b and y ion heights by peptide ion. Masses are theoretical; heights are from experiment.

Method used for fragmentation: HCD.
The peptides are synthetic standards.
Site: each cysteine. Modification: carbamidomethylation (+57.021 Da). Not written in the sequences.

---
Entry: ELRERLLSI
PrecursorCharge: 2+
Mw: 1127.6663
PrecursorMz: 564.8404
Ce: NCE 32
peaks:
  132.102: 12  # y1
  219.134: 28  # y2
  243.134: 2  # b2
  342.693: 12  # b5++
  399.235: 7  # b3
  443.777: 25  # y7++
  455.777: 10  # b7++
  499.293: 35  # b8++
  500.319: 100  # y8++
  528.278: 3  # b4
  601.403: 8  # y5
  684.379: 2  # b5
  730.446: 9  # y6

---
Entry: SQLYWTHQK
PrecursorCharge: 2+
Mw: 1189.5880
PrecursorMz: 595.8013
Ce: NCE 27
peaks:
  147.113: 10  # y1
  216.098: 100  # b2
  275.171: 11  # y2
  329.182: 44  # b3
  412.230: 12  # y3
  431.714: 3  # y6++
  488.256: 16  # y7++
  492.245: 6  # b4
  513.278: 21  # y4
  678.325: 4  # b5
  699.357: 48  # y5
  779.372: 3  # b6
  862.421: 72  # y6
  916.431: 3  # b7
  975.505: 80  # y7

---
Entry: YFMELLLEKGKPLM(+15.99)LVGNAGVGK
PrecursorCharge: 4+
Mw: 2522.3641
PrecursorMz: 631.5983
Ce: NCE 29
peaks:
  147.113: 4  # y1
  204.134: 13  # y2
  303.203: 3  # y3
  311.139: 26  # b2
  360.224: 3  # y4
  431.261: 1  # y5
  545.304: 1  # y6
  576.334: 3  # y17+++
  586.329: 8  # y12++
  602.326: 18  # y7
  614.029: 5  # y18+++
  651.724: 13  # y19+++
  678.887: 10  # y14++
  694.738: 17  # y20+++
  701.394: 9  # y8
  738.418: 100  # y21+++
  742.935: 13  # y15++
  787.441: 33  # y22+++
  807.456: 14  # y16++
  814.478: 8  # y9
  863.998: 18  # y17++
  920.540: 9  # y18++
  961.514: 3  # y10
  977.082: 5  # y19++
  1041.603: 4  # y20++
  1171.650: 4  # y12